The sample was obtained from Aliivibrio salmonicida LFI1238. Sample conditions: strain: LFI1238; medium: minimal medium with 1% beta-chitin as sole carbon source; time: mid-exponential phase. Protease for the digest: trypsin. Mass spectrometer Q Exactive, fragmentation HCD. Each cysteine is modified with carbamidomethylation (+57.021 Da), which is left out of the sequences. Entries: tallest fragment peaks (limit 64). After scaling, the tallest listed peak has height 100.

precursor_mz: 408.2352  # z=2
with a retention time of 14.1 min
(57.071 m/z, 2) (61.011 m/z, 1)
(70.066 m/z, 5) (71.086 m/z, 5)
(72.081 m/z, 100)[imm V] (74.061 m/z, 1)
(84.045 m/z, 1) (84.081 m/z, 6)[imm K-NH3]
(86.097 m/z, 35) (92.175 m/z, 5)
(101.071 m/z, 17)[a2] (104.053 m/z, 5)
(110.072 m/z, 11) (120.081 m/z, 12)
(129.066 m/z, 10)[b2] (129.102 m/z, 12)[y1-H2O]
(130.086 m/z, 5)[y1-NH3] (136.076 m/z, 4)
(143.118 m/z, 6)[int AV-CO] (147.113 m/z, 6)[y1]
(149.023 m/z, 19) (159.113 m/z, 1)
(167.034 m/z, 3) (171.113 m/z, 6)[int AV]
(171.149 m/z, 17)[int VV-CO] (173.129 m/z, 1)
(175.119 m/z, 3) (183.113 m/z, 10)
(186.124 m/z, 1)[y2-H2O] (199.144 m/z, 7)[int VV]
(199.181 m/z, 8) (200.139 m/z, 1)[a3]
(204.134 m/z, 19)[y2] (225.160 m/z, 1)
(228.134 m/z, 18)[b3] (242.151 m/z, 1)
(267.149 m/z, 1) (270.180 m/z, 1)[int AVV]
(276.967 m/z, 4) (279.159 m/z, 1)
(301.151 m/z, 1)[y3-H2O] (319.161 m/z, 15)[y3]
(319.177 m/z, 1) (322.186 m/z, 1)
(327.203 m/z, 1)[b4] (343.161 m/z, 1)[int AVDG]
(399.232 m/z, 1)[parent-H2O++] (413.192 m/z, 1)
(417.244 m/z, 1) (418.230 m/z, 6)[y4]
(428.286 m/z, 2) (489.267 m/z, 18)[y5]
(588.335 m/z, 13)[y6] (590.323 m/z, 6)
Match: GAVVAVDGK (firm)
Precursor mass error: +1.2 ppm; Share of listed intensity explained: 65%; Bonds covered: 7 of 8; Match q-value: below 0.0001; Protein: Argininosuccinate synthase (argG, B6EMN8); Organism: Aliivibrio salmonicida; Residues the ladder does not order: G1-A2